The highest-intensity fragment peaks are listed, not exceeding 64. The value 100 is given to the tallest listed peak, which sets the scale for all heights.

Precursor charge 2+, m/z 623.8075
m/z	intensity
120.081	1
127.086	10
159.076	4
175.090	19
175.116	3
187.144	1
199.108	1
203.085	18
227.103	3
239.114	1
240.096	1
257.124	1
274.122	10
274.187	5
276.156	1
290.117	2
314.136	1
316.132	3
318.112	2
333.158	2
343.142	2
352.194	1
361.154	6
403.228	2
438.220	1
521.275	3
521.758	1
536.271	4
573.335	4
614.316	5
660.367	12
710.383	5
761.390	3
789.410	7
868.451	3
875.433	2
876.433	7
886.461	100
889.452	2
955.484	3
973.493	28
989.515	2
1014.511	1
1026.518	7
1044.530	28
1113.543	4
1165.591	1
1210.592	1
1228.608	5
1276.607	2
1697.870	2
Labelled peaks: 175.12 [y1 +R], 274.19 [y2 +V], 403.23 [y3 +E], 573.34 [y5 +GL], 660.37 [y6 +S], 789.41 [y7 +E], 886.46 [y8 +P], 973.49 [y9 +S], 1044.53 [y10 +A], 203.09 [b2 +AM], 274.12 [b3 +A], 361.15 [b4 +S], 868.45 [y8-H2O], 955.48 [y9-H2O], 1026.52 [y10-H2O], 343.14 [b4-H2O], 175.09 [a2], 333.16 [a4], 159.08 [internal-AS], 199.11 [internal-PE-CO], 227.10 [internal-PE], 290.12 [internal-MAS], 314.14 [internal-SPE]
Peptide: AMASPESGLEVR (high, 99%)
Modifications: none
Monoisotopic mass: 1245.6023 Da
Precursor mass error: -1.5 ppm
Bonds covered: 9 of 11
Neutral mass: 1245.600 Da

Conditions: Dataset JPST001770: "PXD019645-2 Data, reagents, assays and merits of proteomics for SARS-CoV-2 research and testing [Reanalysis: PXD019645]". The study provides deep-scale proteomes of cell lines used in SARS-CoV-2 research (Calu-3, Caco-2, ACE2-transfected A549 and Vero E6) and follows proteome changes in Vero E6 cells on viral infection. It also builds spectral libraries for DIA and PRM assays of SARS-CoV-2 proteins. The protease here was trypsin. What were the spectra measured on? Orbitrap Fusion Lumos.